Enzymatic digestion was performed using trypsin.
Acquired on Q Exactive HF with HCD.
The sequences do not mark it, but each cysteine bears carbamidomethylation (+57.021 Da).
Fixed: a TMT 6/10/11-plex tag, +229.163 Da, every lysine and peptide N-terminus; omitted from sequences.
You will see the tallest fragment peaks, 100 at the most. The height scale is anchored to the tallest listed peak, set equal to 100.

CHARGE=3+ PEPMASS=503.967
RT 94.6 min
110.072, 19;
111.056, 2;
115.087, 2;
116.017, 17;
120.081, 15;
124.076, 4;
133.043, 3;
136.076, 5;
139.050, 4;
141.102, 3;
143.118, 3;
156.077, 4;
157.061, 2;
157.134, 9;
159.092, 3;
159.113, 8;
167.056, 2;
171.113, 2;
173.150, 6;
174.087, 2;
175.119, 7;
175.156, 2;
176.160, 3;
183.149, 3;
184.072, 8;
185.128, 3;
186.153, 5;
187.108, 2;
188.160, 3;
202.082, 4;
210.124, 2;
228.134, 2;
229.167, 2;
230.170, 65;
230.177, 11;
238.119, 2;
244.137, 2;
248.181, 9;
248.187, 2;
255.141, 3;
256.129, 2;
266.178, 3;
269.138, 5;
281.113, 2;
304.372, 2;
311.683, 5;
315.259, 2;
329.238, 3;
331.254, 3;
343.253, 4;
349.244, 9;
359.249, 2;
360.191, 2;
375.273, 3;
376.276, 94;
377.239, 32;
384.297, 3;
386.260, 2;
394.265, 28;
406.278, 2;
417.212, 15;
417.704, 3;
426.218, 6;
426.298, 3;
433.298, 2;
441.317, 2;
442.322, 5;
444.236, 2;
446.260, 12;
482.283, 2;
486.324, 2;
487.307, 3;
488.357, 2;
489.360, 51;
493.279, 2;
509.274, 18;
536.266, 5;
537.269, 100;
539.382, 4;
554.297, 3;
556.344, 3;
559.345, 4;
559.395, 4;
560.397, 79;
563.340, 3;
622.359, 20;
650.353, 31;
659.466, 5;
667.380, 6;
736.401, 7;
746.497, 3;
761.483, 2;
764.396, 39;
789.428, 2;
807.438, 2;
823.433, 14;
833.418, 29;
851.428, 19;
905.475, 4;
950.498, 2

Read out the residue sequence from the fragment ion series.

Precursor neutral mass is 1508.879 Da (m/z 503.967, charge state 3+).

Beginning at water plus a proton (19.018), read the y ions from the C-terminus:
y1 376.276: +357.258 = K(+229.16)
y2 489.360: +113.084 = L/I
y3 560.397: +71.037 = A
y4 659.466: +99.069 = V
y5 746.497: +87.031 = S
Remaining mass between the last y ion and MH+: 763.39 = an unresolved gap

b series read N-terminus first; origin at a proton (1.007):
b1 377.239: +376.232 = F with the terminal +229.16
b2 537.269: +160.030 = C(+57.02)
b3 650.353: +113.084 = L/I
b4 764.396: +114.043 = N
b5 851.428: +87.032 = S
b6 950.498: +99.070 = V
Last b -> MH+ - H2O (whole peptide): 541.38 = an unresolved gap

Peptide matched to the spectrum: FCINSVALK, computed mass 1508.879 Da. The ladders do not distinguish L from I.

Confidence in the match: 99%
Assigned peaks:
imm(F) 120.081
imm(C(cam)) 133.043
internal-VA-CO 143.118
internal-AL-CO 157.134
internal-SV-CO 159.113
internal-VA 171.113
internal-NS-CO 174.087
internal-NS-H2O 184.072
internal-AL 185.128
internal-SV 187.108
internal-NS 202.082
internal-IN 228.134
whole tag 230.170
a1 349.244
y1-NH3 359.249
y1 376.276
b1 377.239
y2 489.360
a2 509.274
b2 537.269
y3 560.397
a3 622.359
b3 650.353
y4 659.466
a4 736.401
y5 746.497
b4 764.396
a5 823.433
b5-H2O 833.418
b5 851.428
b6 950.498